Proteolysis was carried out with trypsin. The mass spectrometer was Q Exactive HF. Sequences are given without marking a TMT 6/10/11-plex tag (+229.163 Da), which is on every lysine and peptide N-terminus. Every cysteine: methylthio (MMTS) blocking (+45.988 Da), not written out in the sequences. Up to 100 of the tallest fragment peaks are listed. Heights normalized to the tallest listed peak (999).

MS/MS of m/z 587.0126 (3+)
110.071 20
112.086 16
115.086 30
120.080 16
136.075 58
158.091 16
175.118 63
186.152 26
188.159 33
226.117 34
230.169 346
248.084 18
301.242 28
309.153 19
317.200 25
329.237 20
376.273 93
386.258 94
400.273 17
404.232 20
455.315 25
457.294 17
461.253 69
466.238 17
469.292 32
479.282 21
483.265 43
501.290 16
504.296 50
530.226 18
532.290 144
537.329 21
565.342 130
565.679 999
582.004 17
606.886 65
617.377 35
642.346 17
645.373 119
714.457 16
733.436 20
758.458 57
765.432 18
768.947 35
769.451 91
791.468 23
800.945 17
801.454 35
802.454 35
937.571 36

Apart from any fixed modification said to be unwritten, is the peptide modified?
Yes, specifically oxidation on M11.

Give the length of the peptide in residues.
Residues: 12.

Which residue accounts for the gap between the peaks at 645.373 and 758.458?
That is a gap of 113.085, so it matches leucine or isoleucine (L/I) (residue mass 113.084).

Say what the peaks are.
112.09: R-NH3 immonium | 158.09: y1-NH3 | 175.12: y1 | 230.17: whole tag | 317.20: b1 | 404.23: b2 | 461.25: b3 | 469.29: y6-CH4SO^2 | 483.27: y4-CH4SO | 501.29: y6^2 | 504.30: a4 | 532.29: b4 | 565.68: prec-CH4SO^3 | 606.89: b8^2 | 617.38: a5 | 645.37: b5 | 758.46: b6 | 937.57: y6-CH4SO

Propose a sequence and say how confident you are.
{"SSGALLPKPQM[Oxidation]R": 0.99}

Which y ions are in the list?
y1 and y6.

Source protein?
Cytochrome c oxidase subunit 6C (Cox6c, Q9CPQ1, Mus musculus), residues 2 to 13; number of other genes with the same peptide: 2.